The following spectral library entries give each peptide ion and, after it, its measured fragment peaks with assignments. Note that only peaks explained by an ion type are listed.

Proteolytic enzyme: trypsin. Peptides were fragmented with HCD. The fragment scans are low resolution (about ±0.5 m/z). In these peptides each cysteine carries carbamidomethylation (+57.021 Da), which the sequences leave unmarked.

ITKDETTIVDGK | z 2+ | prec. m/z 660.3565
129.17 100 y1-H2O
147.19 20 y1
187.17 19 a2 or y2-NH3
204.27 60 y2
215.17 18 b2
319.16 23 y3
400.27 21 y4-H2O
418.37 36 y4
458.37 16 b4
553.46 50 y10++
604.12 45 y11++
632.62 26 y6
651.49 19 precursor-H2O++
862.61 45 y8
902.57 16 b8
977.64 80 y9
1105.75 47 y10
Reliability: secure

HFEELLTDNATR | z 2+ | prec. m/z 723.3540
175.20 52 y1
257.22 61 a2
285.30 68 b2
790.38 53 y7
1032.80 43 y9
1161.69 100 y10
1162.70 29 y10 isotope
1308.98 85 y11
Reliability: secure

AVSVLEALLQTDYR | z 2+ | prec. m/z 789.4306
175.15 85 y1
240.19 72 b3-H2O
554.35 71 y4
571.43 64 a6
682.47 80 y5
795.56 76 y6
908.69 92 y7
1221.85 100 y10
Reliability: secure

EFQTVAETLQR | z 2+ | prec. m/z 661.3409
120.07 9 F immonium
175.14 11 y1
249.20 18 a2
259.15 9 b2-H2O
303.25 8 y2
387.27 17 b3-H2O
405.32 6 b3
416.43 8 y3
488.29 19 b4-H2O
506.27 9 b4
514.40 10 y9-H2O++
517.46 17 y4
646.47 19 y5
658.44 7 b6-H2O
717.56 100 y6
718.51 17 y6 isotope
816.58 38 y7
917.66 69 y8
918.61 11 y8 isotope
1045.78 14 y9
Reliability: secure

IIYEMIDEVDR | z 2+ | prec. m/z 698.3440
136.14 66 Y immonium
157.09 21 y1-H2O
175.22 31 y1
199.23 100 a2
227.24 38 b2
272.25 18 y2-H2O
518.39 24 y4
585.44 27 y9++
633.33 21 y5
746.62 49 y6
877.47 31 y7
1006.63 25 y8
1169.73 94 y9
1170.70 68 y9 isotope
Reliability: secure